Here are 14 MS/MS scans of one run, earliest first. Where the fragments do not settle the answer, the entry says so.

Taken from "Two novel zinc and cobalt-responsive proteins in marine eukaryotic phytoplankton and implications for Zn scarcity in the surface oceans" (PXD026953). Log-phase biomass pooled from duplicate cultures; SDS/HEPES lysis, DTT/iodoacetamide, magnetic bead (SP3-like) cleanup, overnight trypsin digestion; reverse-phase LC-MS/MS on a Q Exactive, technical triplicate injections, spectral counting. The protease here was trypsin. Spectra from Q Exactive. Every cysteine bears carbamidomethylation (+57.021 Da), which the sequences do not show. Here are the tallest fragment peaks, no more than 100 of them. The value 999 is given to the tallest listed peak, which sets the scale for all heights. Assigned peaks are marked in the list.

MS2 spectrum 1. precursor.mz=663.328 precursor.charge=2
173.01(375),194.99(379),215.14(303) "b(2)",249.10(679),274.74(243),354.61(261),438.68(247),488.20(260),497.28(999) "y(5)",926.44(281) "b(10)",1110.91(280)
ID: LTGQGAEGDPGAPR - 0.60
Measured neutral mass: 1324.641 Da

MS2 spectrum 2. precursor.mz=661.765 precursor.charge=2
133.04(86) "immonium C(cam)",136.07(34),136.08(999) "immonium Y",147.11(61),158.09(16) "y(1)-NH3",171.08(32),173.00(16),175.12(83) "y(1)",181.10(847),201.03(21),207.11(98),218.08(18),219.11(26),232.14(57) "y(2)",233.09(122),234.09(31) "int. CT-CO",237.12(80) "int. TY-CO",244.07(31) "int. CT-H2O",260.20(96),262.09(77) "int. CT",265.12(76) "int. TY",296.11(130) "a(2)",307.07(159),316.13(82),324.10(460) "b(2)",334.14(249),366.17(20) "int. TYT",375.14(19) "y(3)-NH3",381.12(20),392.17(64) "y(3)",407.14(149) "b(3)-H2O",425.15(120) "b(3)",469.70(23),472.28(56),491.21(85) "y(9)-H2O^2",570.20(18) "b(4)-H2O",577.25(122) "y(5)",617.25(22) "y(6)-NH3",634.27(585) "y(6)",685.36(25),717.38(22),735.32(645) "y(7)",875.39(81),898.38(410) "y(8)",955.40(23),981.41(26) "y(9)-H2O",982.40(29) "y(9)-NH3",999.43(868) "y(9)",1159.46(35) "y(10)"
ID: YCTYTGGQCGR - 0.99
Modifications: only the fixed ones
Molecular formula: C53H79N17O19S2
Matched intensity: 72%
Cleavages seen: 9 of 10
Measured neutral mass: 1321.515 Da

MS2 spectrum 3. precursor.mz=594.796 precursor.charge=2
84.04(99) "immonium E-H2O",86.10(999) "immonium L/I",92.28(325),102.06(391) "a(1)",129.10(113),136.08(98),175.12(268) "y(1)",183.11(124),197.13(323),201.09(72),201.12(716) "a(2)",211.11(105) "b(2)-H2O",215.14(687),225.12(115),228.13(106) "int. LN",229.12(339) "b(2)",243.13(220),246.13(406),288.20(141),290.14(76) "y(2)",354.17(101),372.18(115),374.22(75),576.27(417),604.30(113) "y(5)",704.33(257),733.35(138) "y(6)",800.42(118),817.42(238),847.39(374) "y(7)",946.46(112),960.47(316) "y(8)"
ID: EVLNENTVDR - 0.99
Modifications: none
Molecular formula: C48H81N15O20
Matched intensity: 50%
Cleavages seen: 6 of 9
Measured neutral mass: 1187.577 Da

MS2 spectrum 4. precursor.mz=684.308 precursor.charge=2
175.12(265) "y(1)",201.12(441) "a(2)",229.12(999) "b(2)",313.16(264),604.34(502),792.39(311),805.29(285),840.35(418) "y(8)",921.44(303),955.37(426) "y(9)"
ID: IDLADGDGSGYER - 0.90
Modifications: none
Molecular formula: C56H86N16O24
Matched intensity: 60%
Cleavages seen: 4 of 12
Measured neutral mass: 1366.601 Da

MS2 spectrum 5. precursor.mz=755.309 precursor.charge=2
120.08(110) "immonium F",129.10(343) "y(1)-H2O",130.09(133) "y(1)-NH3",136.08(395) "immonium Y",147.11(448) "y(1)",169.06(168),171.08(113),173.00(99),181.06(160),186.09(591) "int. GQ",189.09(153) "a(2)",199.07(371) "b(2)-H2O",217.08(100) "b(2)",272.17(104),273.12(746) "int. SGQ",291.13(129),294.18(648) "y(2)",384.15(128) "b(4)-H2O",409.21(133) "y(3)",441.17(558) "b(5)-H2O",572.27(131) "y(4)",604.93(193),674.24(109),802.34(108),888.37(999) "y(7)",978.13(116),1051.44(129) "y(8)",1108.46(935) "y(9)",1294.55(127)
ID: ESGQGYSNDYDFK - 0.99
Modifications: none
Molecular formula: C65H88N16O26
Matched intensity: 83%
Cleavages seen: 8 of 12
Measured neutral mass: 1508.603 Da

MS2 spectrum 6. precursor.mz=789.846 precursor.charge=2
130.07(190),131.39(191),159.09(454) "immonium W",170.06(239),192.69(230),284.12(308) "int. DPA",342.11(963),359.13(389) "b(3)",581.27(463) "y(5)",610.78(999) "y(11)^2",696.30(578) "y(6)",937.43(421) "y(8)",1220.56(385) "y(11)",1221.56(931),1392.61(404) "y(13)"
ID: WGDPADLQDYEGGR - 0.90
Modifications: none
Molecular formula: C68H95N19O25
Matched intensity: 62%
Cleavages seen: 5 of 13
Measured neutral mass: 1577.677 Da

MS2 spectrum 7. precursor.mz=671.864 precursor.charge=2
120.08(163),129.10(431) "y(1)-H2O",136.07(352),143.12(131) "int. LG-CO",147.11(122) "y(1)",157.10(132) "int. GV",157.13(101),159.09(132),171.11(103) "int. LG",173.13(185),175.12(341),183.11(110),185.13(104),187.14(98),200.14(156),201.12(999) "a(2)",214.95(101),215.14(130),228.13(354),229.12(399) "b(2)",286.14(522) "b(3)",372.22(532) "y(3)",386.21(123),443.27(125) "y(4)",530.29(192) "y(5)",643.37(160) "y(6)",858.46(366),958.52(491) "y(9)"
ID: DLGVDSIISAPQK - 0.99
Modifications: none
Molecular formula: C58H99N15O21
Matched intensity: 61%
Cleavages seen: 8 of 12
Measured neutral mass: 1341.713 Da

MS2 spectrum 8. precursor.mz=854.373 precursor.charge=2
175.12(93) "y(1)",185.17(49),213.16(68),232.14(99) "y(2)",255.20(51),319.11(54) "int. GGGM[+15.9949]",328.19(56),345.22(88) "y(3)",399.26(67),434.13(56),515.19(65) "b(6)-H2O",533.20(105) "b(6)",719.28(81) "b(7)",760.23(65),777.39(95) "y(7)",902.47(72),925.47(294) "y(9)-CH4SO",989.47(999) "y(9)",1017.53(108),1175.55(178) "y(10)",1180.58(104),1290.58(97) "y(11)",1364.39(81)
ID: VGGGM[+15.9949]DWPDDGLM[+15.9949]IGR - 0.90
Modifications: oxidation on M5 and oxidation on M13
Molecular formula: C71H110N20O25S2
Matched intensity: 74%
Cleavages seen: 7 of 15
Measured neutral mass: 1706.731 Da

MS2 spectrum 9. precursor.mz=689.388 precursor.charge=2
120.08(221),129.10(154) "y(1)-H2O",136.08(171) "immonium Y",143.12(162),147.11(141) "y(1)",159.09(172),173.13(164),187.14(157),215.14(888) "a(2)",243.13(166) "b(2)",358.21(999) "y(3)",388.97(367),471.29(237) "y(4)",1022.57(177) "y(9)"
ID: ELLSSYTILPNK - 0.90
Modifications: none
Molecular formula: C63H104N14O20
Matched intensity: 70%
Cleavages seen: 5 of 11
Measured neutral mass: 1376.761 Da

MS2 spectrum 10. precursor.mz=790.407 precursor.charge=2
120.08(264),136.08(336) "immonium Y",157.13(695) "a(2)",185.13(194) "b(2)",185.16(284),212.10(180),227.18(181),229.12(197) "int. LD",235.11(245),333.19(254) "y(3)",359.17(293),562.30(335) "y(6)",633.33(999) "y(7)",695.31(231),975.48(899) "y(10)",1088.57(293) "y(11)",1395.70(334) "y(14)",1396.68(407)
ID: AIGSYLDNLASAASAR - 0.90
Modifications: none
Molecular formula: C67H110N20O24
Matched intensity: 68%
Cleavages seen: 6 of 15
Measured neutral mass: 1578.799 Da

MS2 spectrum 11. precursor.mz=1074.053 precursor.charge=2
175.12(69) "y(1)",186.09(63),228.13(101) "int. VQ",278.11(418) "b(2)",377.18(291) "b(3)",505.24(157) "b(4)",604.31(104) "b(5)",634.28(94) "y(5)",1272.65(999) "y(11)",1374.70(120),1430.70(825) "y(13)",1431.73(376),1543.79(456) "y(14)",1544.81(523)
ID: YNVQVLGTPIESVINTEDR - 0.90
Modifications: none
Molecular formula: C93H151N25O33
Matched intensity: 76%
Cleavages seen: 8 of 18
Measured neutral mass: 2146.091 Da

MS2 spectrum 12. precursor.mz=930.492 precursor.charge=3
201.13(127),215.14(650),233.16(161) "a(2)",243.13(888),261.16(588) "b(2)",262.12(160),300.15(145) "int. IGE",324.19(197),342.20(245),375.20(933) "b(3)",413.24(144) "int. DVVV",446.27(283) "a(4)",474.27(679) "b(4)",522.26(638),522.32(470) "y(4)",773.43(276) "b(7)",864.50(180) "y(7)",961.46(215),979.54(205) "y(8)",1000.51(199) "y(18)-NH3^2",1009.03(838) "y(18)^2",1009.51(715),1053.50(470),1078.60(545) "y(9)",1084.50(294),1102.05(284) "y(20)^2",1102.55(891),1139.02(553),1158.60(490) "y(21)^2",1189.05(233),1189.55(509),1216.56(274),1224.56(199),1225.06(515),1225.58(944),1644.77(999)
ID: IFNVIGEPVDEQGDVVVDQTLPIHR - 0.90
Modifications: none
Molecular formula: C124H197N33O40
Matched intensity: 40%
Cleavages seen: 9 of 24
Measured neutral mass: 2788.454 Da

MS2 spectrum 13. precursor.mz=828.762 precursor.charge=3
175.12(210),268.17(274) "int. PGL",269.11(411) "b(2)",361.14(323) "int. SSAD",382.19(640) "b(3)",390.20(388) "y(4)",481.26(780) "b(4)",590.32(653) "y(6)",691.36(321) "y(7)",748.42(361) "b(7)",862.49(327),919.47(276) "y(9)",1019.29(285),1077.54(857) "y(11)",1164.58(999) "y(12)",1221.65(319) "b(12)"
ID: MHIVPGLISSADVSSADLTSLGGEK - 0.90
Modifications: none
Molecular formula: C106H178N28O38S
Matched intensity: 89%
Cleavages seen: 11 of 24
Measured neutral mass: 2483.264 Da

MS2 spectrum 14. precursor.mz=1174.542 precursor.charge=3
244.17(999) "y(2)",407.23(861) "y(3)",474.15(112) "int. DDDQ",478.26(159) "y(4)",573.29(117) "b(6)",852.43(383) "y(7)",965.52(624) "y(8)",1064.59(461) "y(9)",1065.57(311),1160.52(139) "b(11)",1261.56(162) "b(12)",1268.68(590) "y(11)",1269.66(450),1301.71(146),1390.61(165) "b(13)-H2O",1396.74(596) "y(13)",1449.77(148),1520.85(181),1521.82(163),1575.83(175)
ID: VSDGTIDQSEQTFLDDDQMGAGFVLTCIAYPK - 0.90
Modifications: only the fixed ones
Molecular formula: C152H233N37O55S2
Matched intensity: 77%
Cleavages seen: 11 of 31
Measured neutral mass: 3520.604 Da